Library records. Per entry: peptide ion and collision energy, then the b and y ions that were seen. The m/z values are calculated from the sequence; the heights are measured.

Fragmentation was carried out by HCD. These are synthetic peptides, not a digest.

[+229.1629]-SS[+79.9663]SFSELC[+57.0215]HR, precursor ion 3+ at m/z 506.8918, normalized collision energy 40
peak 156.593 / 3.0 = y2++;
peak 175.119 / 100.0 = y1;
peak 236.608 / 9.0 = y3++;
peak 293.150 / 13.0 = y4++;
peak 312.178 / 35.0 = y2;
peak 317.202 / 17.0 = b1;
peak 472.209 / 85.0 = y3;
peak 484.201 / 10.0 = b2;
peak 571.233 / 5.0 = b3;
peak 585.293 / 57.0 = y4;
peak 714.335 / 27.0 = y5;
peak 718.301 / 5.0 = b4;
peak 801.367 / 41.0 = y6

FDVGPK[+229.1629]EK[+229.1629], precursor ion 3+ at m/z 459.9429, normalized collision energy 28
peak 263.103 / 24.0 = b2;
peak 362.171 / 3.0 = b3;
peak 376.276 / 9.0 = y1;
peak 419.193 / 2.0 = b4;
peak 431.792 / 4.0 = y3++;
peak 480.318 / 56.0 = y4++;
peak 505.318 / 7.0 = y2;
peak 508.829 / 100.0 = y5++;
peak 558.363 / 40.0 = y6++;
peak 615.877 / 19.0 = y7++

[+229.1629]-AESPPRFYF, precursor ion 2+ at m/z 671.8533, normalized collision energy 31
peak 166.086 / 8.0 = y1;
peak 301.207 / 32.0 = b1;
peak 329.150 / 27.0 = y2;
peak 430.250 / 82.0 = b2;
peak 434.248 / 85.0 = b6++;
peak 476.218 / 2.0 = y3;
peak 507.782 / 21.0 = b7++;
peak 517.282 / 100.0 = b3;
peak 589.314 / 49.0 = b8++;
peak 614.335 / 7.0 = b4;
peak 711.387 / 3.0 = b5;
peak 729.372 / 9.0 = y5;
peak 826.425 / 45.0 = y6;
peak 913.457 / 67.0 = y7;
peak 1042.499 / 28.0 = y8

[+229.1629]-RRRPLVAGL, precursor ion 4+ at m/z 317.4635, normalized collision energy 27
peak 132.102 / 9.0 = y1;
peak 189.123 / 2.0 = y2;
peak 265.847 / 2.0 = b4+++;
peak 303.542 / 17.0 = b5+++;
peak 336.564 / 19.0 = b6+++;
peak 349.740 / 1.0 = b3++;
peak 360.243 / 37.0 = b7+++;
peak 379.251 / 100.0 = b8+++;
peak 386.271 / 1.0 = b1;
peak 398.267 / 2.0 = b4++;
peak 454.809 / 5.0 = b5++;
peak 504.343 / 10.0 = b6++;
peak 539.862 / 4.0 = b7++

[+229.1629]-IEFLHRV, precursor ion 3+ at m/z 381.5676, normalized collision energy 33
peak 206.127 / 21.0 = y3++;
peak 262.669 / 6.0 = y4++;
peak 274.187 / 13.0 = y2;
peak 336.203 / 2.0 = y5++;
peak 343.254 / 38.0 = b1;
peak 411.246 / 88.0 = y3;
peak 472.297 / 100.0 = b2;
peak 524.330 / 25.0 = y4;
peak 619.365 / 32.0 = b3;
peak 671.399 / 5.0 = y5;
peak 732.449 / 3.0 = b4;
peak 800.441 / 2.0 = y6

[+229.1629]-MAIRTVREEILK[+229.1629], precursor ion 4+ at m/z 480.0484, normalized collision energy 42
peak 245.184 / 1.0 = y2++;
peak 351.220 / 10.0 = b4++;
peak 353.222 / 6.0 = b7+++;
peak 361.211 / 19.0 = b1;
peak 376.276 / 100.0 = y1;
peak 396.236 / 4.0 = b8+++;
peak 401.744 / 5.0 = b5++;
peak 432.248 / 42.0 = b2;
peak 439.250 / 18.0 = b9+++;
peak 451.278 / 8.0 = b6++;
peak 476.945 / 4.0 = b10+++;
peak 489.360 / 77.0 = y2;
peak 508.819 / 6.0 = y6++;
peak 514.639 / 4.0 = b11+++;
peak 519.661 / 4.0 = y11+++;
peak 529.329 / 4.0 = b7++;
peak 545.332 / 9.0 = b3;
peak 558.353 / 7.0 = y7++;
peak 593.850 / 3.0 = b8++;
peak 602.444 / 14.0 = y3;
peak 608.877 / 16.0 = y8++;
peak 658.371 / 4.0 = b9++;
peak 714.913 / 2.0 = b10++;
peak 731.486 / 6.0 = y4;
peak 771.455 / 5.0 = b11++;
peak 860.529 / 4.0 = y5

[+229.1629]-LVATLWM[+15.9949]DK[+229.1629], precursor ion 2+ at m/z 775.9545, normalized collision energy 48
peak 343.254 / 100.0 = b1;
peak 376.276 / 53.0 = y1;
peak 442.323 / 48.0 = b2;
peak 491.303 / 10.0 = y2;
peak 513.360 / 37.0 = b3;
peak 614.407 / 29.0 = b4;
peak 727.492 / 7.0 = b5

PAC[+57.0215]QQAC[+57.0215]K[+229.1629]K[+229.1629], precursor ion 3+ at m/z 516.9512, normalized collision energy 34
peak 169.097 / 35.0 = b2;
peak 329.128 / 20.0 = b3;
peak 367.270 / 13.0 = y2++;
peak 376.276 / 28.0 = y1;
peak 447.286 / 37.0 = y3++;
peak 457.186 / 5.0 = b4;
peak 482.804 / 72.0 = y4++;
peak 546.834 / 68.0 = y5++;
peak 585.245 / 3.0 = b5;
peak 587.289 / 3.0 = b8++;
peak 610.863 / 46.0 = y6++;
peak 690.878 / 100.0 = y7++;
peak 726.397 / 85.0 = y8++;
peak 964.601 / 5.0 = y4

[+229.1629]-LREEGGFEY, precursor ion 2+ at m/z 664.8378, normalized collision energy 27
peak 182.081 / 11.0 = y1;
peak 311.124 / 1.0 = y2;
peak 343.254 / 2.0 = b1;
peak 379.224 / 9.0 = b4++;
peak 407.735 / 2.0 = b5++;
peak 436.245 / 5.0 = b6++;
peak 509.780 / 13.0 = b7++;
peak 574.301 / 100.0 = b8++;
peak 628.398 / 2.0 = b3;
peak 757.441 / 3.0 = b4;
peak 871.484 / 6.0 = b6;
peak 986.421 / 3.0 = y8;
peak 1018.552 / 13.0 = b7;
peak 1147.594 / 16.0 = b8

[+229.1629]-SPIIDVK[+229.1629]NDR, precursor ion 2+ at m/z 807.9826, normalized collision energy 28
peak 175.119 / 64.0 = y1;
peak 290.146 / 4.0 = y2;
peak 317.202 / 100.0 = b1;
peak 430.761 / 20.0 = y5++;
peak 527.339 / 20.0 = b3;
peak 640.423 / 8.0 = b4;
peak 649.885 / 32.0 = y9++;
peak 720.927 / 36.0 = b9++;
peak 755.450 / 60.0 = b5;
peak 761.447 / 4.0 = y4;
peak 854.518 / 8.0 = b6;
peak 860.515 / 96.0 = y5;
peak 975.542 / 16.0 = y6;
peak 1088.626 / 8.0 = y7;
peak 1201.710 / 4.0 = y8;
peak 1298.763 / 80.0 = y9;
peak 1325.819 / 8.0 = b8;
peak 1440.846 / 40.0 = b9

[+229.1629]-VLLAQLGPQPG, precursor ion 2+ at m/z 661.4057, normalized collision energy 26
peak 173.092 / 100.0 = y2;
peak 329.239 / 2.0 = b1;
peak 398.203 / 11.0 = y4;
peak 442.323 / 3.0 = b2;
peak 455.225 / 9.0 = y5;
peak 555.407 / 10.0 = b3;
peak 568.309 / 6.0 = y6;
peak 626.444 / 16.0 = b4;
peak 754.502 / 60.0 = b5;
peak 867.586 / 69.0 = b6;
peak 924.608 / 95.0 = b7;
peak 1149.719 / 73.0 = b9

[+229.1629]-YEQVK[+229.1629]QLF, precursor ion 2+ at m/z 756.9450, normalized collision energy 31
peak 166.086 / 2.0 = y1;
peak 393.234 / 16.0 = b1;
peak 496.311 / 2.0 = y6++;
peak 522.276 / 23.0 = b2;
peak 553.834 / 27.0 = b5++;
peak 617.863 / 77.0 = b6++;
peak 650.335 / 15.0 = b3;
peak 674.405 / 100.0 = b7++;
peak 749.403 / 23.0 = b4;
peak 764.487 / 24.0 = y4;
peak 863.555 / 14.0 = y5;
peak 991.614 / 18.0 = y6;
peak 1106.661 / 4.0 = b5;
peak 1120.656 / 22.0 = y7